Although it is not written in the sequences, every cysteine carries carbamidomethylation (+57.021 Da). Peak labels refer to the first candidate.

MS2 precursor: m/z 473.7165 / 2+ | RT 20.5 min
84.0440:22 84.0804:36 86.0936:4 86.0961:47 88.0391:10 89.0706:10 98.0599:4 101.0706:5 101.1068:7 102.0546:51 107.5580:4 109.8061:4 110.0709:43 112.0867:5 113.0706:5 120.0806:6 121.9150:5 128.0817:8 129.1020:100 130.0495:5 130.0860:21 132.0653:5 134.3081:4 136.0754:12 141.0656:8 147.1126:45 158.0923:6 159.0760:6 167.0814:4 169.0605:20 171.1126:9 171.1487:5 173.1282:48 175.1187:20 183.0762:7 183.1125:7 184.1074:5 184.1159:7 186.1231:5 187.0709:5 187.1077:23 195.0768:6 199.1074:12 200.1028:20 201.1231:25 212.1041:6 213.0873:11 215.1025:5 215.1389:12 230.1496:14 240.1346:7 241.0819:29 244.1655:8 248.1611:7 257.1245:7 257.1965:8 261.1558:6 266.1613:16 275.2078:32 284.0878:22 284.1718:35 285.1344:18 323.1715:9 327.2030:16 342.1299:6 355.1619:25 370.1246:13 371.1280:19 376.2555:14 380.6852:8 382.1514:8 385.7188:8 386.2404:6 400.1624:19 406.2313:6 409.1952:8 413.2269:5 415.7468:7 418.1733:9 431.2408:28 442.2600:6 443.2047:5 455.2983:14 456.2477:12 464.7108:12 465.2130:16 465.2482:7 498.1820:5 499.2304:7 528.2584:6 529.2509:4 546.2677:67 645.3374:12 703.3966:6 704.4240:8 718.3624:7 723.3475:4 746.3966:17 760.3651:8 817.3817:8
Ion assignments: y1-H2O 129.1020 | y4 546.2677 | a1 102.0546 | y1 147.1126 | H immonium 110.0709 | K-NH3 immonium 84.0804 | y2 284.1718 | y3 431.2408 | E-H2O immonium 84.0440 | b3-H2O 284.0878 | y1-NH3 130.0860 | b2-H2O 169.0605 | DFH internal 400.1624 | y2-H2O 266.1613 | y5 645.3374 | precursor-H2O²⁺ 464.7108 | D immonium 88.0391 | y5²⁺ 323.1715 | y7 817.3817 | y7²⁺ 409.1952 | y6 760.3651 | y6²⁺ 380.6852 | K immonium 101.1068 | VDFH internal 499.2304 | y4-H2O 528.2584 | a2 159.0760 | F immonium 120.0806 | b5-H2O 498.1820 | y3-H2O 413.2269 | b2 187.0709
Sequences that fit:
  EGDVDFHK: firm, 99%
Modifications: none | Molecular formula: C41H59N11O15 | Mass error: -0.8 ppm | Matched intensity: 46% | Backbone bonds with an ion: 7 of 7 | Neutral mass: 945.418 Da | Order not fixed by the main ion series: none

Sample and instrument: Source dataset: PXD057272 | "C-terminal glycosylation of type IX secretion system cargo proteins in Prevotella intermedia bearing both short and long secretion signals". Derived from Prevotella intermedia ATCC 25611 = DSM 20706. Protein digestion was performed with trypsin. MS used: Orbitrap Fusion Lumos.